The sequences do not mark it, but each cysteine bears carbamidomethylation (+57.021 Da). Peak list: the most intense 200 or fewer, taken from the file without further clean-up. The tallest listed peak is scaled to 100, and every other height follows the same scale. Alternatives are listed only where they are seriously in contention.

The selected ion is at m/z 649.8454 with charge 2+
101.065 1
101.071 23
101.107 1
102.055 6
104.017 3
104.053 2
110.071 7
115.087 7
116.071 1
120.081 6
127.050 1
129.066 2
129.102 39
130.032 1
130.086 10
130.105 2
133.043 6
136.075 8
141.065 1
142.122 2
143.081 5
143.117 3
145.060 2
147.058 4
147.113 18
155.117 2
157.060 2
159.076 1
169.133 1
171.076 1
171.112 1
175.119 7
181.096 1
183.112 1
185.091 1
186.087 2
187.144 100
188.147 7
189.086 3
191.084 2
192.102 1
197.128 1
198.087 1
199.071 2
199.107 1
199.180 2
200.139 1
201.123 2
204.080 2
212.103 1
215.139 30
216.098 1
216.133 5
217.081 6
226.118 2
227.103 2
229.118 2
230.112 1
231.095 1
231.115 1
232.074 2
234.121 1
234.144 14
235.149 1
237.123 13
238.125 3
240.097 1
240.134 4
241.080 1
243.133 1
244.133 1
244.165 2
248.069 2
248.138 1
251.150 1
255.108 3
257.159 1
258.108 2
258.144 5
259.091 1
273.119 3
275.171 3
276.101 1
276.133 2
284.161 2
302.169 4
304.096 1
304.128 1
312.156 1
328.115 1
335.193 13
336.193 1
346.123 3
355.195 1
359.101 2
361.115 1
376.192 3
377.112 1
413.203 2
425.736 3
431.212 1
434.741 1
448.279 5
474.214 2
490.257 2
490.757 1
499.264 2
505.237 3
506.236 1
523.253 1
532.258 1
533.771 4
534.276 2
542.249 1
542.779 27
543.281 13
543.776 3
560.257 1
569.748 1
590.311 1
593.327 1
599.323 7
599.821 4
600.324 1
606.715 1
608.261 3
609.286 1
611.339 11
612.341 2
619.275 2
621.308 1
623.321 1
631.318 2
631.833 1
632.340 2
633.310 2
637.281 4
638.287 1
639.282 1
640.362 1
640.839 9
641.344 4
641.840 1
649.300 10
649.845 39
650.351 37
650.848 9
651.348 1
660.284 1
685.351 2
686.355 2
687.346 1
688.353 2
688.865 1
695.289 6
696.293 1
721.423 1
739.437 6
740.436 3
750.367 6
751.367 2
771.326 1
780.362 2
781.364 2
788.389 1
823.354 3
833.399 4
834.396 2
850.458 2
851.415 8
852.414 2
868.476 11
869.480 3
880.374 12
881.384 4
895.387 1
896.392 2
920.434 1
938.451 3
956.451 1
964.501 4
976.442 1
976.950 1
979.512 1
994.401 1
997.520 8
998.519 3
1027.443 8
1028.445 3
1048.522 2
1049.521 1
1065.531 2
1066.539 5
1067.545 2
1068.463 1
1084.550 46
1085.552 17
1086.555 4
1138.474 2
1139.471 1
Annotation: 147.113 [y1], 234.144 [y2], 335.193 [y3], 448.279 [y4], 611.339 [y5], 739.437 [y6], 868.476 [y7], 434.741 [y7++], 997.520 [y8], 499.264 [y8++], 1084.550 [y9], 542.779 [y9++], 599.323 [y10++], 215.139 [b2], 302.169 [b3], 431.212 [b4], 560.257 [b5], 688.353 [b6], 851.415 [b7], 964.501 [b8], 129.102 [y1-H2O], 130.086 [y1-NH3], 216.133 [y2-H2O], 593.327 [y5-H2O], 721.423 [y6-H2O], 850.458 [y7-H2O], 425.736 [y7-H2O++], 979.512 [y8-H2O], 490.257 [y8-H2O++], 1066.539 [y9-H2O], 533.771 [y9-H2O++], 590.311 [y10-H2O++], 197.128 [b2-H2O], 284.161 [b3-H2O], 413.203 [b4-H2O], 542.249 [b5-H2O], 833.399 [b7-H2O], 1048.522 [b9-NH3], 187.144 [a2], 532.258 [a5], 640.839 [precursor-H2O++], 649.845 [precursor++], 171.076 [int(TS-H2O)], 183.112 [int(LS-H2O)], 189.086 [int(TS)], 199.071 [int(SE-H2O)], 201.123 [int(LS)], 217.081 [int(SE)], 231.095 [int(EE-CO)], 240.134 [int(EK-H2O)], 241.080 [int(EE-H2O)], 258.144 [int(EK)], 259.091 [int(EE)], 328.115 [int(SEE-H2O)], 346.123 [int(SEE)], 101.107 [imm(K)], 102.055 [imm(E)], 136.075 [imm(Y)], 130.105 [y1-H2O iso1], 188.147 [a2 iso1], 235.149 [y2 iso1], 336.193 [y3 iso1], 490.757 [y8-H2O++ iso1], 534.276 [y9-H2O++ iso1], 543.281 [y9++ iso1], 599.821 [y10++ iso1], 600.324 [y10++ iso2], 612.341 [y5 iso1], 641.344 [precursor-H2O++ iso1], 641.840 [precursor-H2O++ iso2], 650.351 [precursor++ iso1], 650.848 [precursor++ iso2], 651.348 [precursor++ iso3], 740.436 [y6 iso1], 834.396 [b7-H2O iso1], 852.414 [b7 iso1], 869.480 [y7 iso1], 998.519 [y8 iso1], 1049.521 [b9-NH3 iso1], 1067.545 [y9-H2O iso1], 1085.552 [y9 iso1], 1086.555 [y9 iso2]
Possible peptides:
* TLSEEKYITSK 99%
Mods: none; Calculated monoisotopic mass: 1297.6765 Da; Mass error: -0.2 ppm; From protein: Kinesin-like protein KIF9 (KIF9, Q9HAQ2); Protein positions: 230-240; Organism: Homo sapiens; Order taken from the database: none

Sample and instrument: Source organism: Homo sapiens. Recorded for this sample: material: ejaculated spermatozoa. Enzyme: trypsin. MS2 fragmentation method: HCD.